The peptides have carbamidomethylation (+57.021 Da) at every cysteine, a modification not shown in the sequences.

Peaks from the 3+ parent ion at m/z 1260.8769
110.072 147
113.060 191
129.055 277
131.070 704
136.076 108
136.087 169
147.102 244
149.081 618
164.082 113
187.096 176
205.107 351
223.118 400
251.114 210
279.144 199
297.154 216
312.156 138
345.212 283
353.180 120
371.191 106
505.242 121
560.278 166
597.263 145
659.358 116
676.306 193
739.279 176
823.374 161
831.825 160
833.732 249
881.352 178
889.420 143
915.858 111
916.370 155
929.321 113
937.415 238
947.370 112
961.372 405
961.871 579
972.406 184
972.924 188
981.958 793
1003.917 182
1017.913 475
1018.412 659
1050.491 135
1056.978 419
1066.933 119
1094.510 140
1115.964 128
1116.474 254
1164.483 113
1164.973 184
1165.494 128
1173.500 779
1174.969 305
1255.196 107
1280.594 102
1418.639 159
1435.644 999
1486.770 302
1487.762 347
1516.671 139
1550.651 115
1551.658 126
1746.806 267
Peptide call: (+26)-HSCTCQEGYRGDGQVCLPVDPCQINFGNCPTK - 50% / other - 50%
Fragment annotation: {"immonium H": 110.072, "immonium Y": 136.076, "a1": 136.087, "b1": 164.082, "a2": 223.118, "b2": 251.114, "int PVD": 312.156, "y3": 345.212, "y4": 505.242, "y6": 676.306, "b12(2+)": 739.279, "y7": 823.374, "b14(2+)": 831.825, "b15(2+)": 881.352, "b7": 929.321, "y8": 937.415, "b16(2+)": 961.372, "b16(2+) M+1": 961.871, "b17(2+)": 1017.913, "b17(2+) M+1": 1018.412, "y9": 1050.491, "b19(2+)": 1115.964, "b19(2+) M+1": 1116.474, "b20-H2O(2+)": 1164.483, "b20-NH3(2+)": 1164.973, "b20(2+)": 1173.500, "precursor-NH3(3+)": 1255.196, "y12": 1435.644, "y13": 1550.651, "y13 M+1": 1551.658, "y15": 1746.806}

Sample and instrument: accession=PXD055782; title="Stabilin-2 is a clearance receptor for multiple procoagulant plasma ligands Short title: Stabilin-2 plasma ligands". Species sampled: Homo sapiens. Sample conditions: material: cultured cells incubated with human plasma; treatment: human plasma and biotin (TurboID proximity labeling); extract: streptavidin pull-down of biotinylated proteins. Digestion enzyme: trypsin. Run on Q Exactive, fragmented with HCD.